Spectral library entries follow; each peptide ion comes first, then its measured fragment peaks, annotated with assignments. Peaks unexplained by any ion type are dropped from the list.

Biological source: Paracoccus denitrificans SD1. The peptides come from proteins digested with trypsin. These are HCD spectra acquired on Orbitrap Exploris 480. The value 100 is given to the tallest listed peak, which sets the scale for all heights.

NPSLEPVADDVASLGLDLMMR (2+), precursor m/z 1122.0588
<peaks>
2032.009,3 [y19]
1831.891,22 [y17]
1813.876,4 [y17-H2O]
1702.854,100 [y16]
1684.829,3 [y16-H2O]
1605.790,8 [y15]
1506.726,19 [y14]
1435.698,11 [y13]
1320.671,13 [y12]
1205.636,10 [y11]
1106.571,15 [y10]
1065.034,3 [y20^2+]
1035.529,12 [y9]
948.494,4 [y8]
851.928,11 [y16^2+]
835.416,14 [y7]
665.316,3 [y5]
550.284,16 [y4]
541.262,40 [b5]
524.236,14 [b5-NH3]
523.245,2 [b5-H2O]
513.271,3 [a5]
498.220,3 [internal PVADD]
427.217,14 [internal PSLE]
412.218,9 [b4]
395.194,8 [b4-NH3]
394.208,19 [b4-H2O]
383.192,2 [internal PVAD]
299.135,5 [b3]
281.124,21 [b3-H2O]
212.102,25 [b2]
195.077,3 [b2-NH3]
184.110,2 [a2]
175.120,3 [y1]
</peaks>
Certainty: 0.99

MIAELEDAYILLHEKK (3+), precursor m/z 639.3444
<peaks>
1471.824,4 [y12]
1358.731,11 [y11]
1229.691,14 [y10]
1114.663,9 [y9]
1043.625,14 [y8]
892.994,4 [y15^2+]
880.561,14 [y7]
836.450,29 [y14^2+]
827.446,2 [y14-H2O^2+]
800.934,8 [y13^2+]
791.934,3 [y13-H2O^2+]
767.477,16 [y6]
736.412,15 [y12^2+]
679.869,6 [y11^2+]
670.862,2 [y11-H2O^2+]
654.393,11 [y5]
615.350,4 [y10^2+]
557.833,2 [y9^2+]
541.309,16 [y4]
445.210,3 [b4]
443.214,2 [internal AELE]
404.250,5 [y3]
395.202,3 [internal HEK]
386.242,3 [y3-H2O]
380.191,2 [internal LHE]
358.161,5 [internal LED]
316.169,4 [b3]
316.115,3 [internal EDA]
314.171,11 [internal IAE]
275.208,7 [y2]
267.109,2 [internal HE]
245.132,22 [b2]
243.134,6 [internal EL]
217.137,100 [a2]
215.139,5 [internal EL-CO]
201.087,18 [internal AE]
185.128,4 [internal IA]
173.092,8 [internal AE-CO]
157.133,3 [internal IA-CO]
147.113,4 [y1]
136.076,9 [imm. Y]
</peaks>
Certainty: 0.99

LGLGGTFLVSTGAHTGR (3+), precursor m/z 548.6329
<peaks>
1145.605,6 [y11]
998.536,28 [y10]
885.453,61 [y9]
867.435,4 [y9-H2O]
786.384,100 [y8]
765.903,5 [y16^2+]
756.899,4 [y16-H2O^2+]
699.351,21 [y7]
680.854,14 [y14^2+]
671.850,5 [y14-H2O^2+]
652.344,5 [y13^2+]
646.353,4 [b7]
628.345,7 [b7-H2O]
598.305,26 [y6]
573.306,10 [y11^2+]
541.285,6 [y5]
499.772,10 [y10^2+]
470.247,11 [y4]
443.230,14 [y9^2+]
393.696,14 [y8^2+]
363.166,6 [internal GGTF]
333.186,8 [y3]
329.181,4 [internal LGGT]
306.145,6 [internal GTF]
299.655,5 [y6^2+]
288.134,6 [internal GTF-H2O]
261.160,9 [internal FL]
249.123,12 [internal TF]
233.164,7 [internal FL-CO]
232.141,6 [y2]
228.134,6 [internal GLG]
216.098,6 [internal GGT]
198.087,4 [internal GGT-H2O]
175.119,13 [y1]
171.113,29 [b2]
159.077,5 [internal GT]
143.118,22 [a2]
120.081,48 [imm. F]
</peaks>
Certainty: 0.99

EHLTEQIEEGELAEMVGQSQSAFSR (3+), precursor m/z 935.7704
<peaks>
1739.782,8 [b15]
1608.754,9 [b14]
1479.692,4 [b13]
1397.637,6 [y13]
1326.607,16 [y12]
1295.578,33 [b11]
1197.575,18 [y11]
1110.514,6 [b9 iso1]
1109.518,5 [b9]
1066.524,34 [y10]
980.470,12 [b8]
967.459,100 [y9]
910.427,18 [y8]
851.424,15 [b7]
804.874,16 [b14^2+]
782.379,39 [y7]
740.354,17 [b13^2+]
738.348,6 [b6]
731.846,4 [b13-NH3^2+]
704.833,11 [b12^2+]
695.348,11 [y6]
648.293,22 [b11^2+]
567.287,18 [y5]
480.255,10 [y4]
409.219,13 [y3]
314.173,5 [internal ELA]
262.151,11 [y2]
201.087,6 [internal AE]
</peaks>
Certainty: 0.99